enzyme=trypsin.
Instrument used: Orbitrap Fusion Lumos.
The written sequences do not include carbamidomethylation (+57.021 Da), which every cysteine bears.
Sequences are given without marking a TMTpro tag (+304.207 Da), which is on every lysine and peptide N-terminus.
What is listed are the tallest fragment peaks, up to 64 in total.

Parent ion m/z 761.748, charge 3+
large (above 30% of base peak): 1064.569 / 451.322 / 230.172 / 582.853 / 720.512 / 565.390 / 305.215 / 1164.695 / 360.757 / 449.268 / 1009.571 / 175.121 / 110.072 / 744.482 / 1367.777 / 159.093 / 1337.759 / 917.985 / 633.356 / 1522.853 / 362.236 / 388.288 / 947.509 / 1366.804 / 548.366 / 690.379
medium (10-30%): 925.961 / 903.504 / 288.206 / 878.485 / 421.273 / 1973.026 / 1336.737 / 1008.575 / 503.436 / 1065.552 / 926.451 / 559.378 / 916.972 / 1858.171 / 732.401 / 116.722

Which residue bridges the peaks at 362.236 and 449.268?
The step is 87.032; serine (S) has residue mass 87.032 and matches it.

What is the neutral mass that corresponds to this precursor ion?
2282.222 Da [(m/z − 1.00728) × 3].

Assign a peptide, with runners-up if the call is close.
GSPSGAWGDSLEDLRK
Match probability: 99%

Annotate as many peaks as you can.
[(451.322, "y1"), (720.512, "y3"), (360.757, "y3^2"), (1164.695, "y7"), (582.853, "y7^2"), (1336.737, "y9"), (917.985, "y14^2"), (362.236, "b1"), (449.268, "b2"), (633.356, "b4"), (690.379, "b5"), (947.509, "b7"), (916.972, "b15^2"), (421.273, "a2"), (159.093, "W immonium"), (305.215, "tag ion")]

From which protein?
Dyslexia-associated protein KIAA0319 homolog (Kiaa0319, Q5SZV5), residues 124 to 139; number of other genes with the same peptide: 1.